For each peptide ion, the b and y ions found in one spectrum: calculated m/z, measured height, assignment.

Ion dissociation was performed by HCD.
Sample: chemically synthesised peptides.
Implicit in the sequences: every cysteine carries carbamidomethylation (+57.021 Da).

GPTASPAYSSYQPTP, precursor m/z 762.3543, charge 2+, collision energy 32
116.0706/100% y1
155.0815/10% b2
217.1183/21% y2
256.1292/20% b3
314.1711/66% y3
327.1663/18% b4
414.1983/25% b5
582.2882/12% b7
745.3515/18% b8
832.3835/9% b9
919.4156/14% b10
1082.4789/12% b11
1210.5375/24% b12
1408.6379/4% b14

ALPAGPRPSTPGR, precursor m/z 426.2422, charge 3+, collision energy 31
175.1190/19% y1
185.1284/15% b2
232.1404/19% y2
282.1812/8% b3
329.1932/3% y3
424.2429/2% b9(2+)
434.2434/10% y8(2+)
462.7541/80% y9(2+)
498.2727/85% y10(2+)
517.2729/13% y5
546.7991/100% y11(2+)
603.3411/4% y12(2+)
614.3256/6% y6
770.4268/48% y7
867.4796/12% y8
924.5010/8% y9

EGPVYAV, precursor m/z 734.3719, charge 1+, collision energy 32
118.0863/5% y1
187.0713/33% b2
189.1234/21% y2
284.1241/97% b3
352.1867/51% y3
383.1925/100% b4
546.2559/72% b5
548.3079/46% y5
617.2930/54% b6

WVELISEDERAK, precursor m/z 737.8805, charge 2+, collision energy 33
147.1128/7% y1
286.1550/46% b2
374.2510/9% y3
415.1976/55% b3
417.7012/2% y7(2+)
474.2433/3% y8(2+)
503.2936/38% y4
528.2817/21% b4
530.7853/3% y9(2+)
595.3066/17% y10(2+)
618.3206/13% y5
641.3657/6% b5
644.8408/7% y11(2+)
747.3632/15% y6
834.3952/100% y7
947.4792/65% y8
972.4673/4% b8
1060.5634/43% y9
1101.5099/2% b9
1189.6060/94% y10
1288.6743/14% y11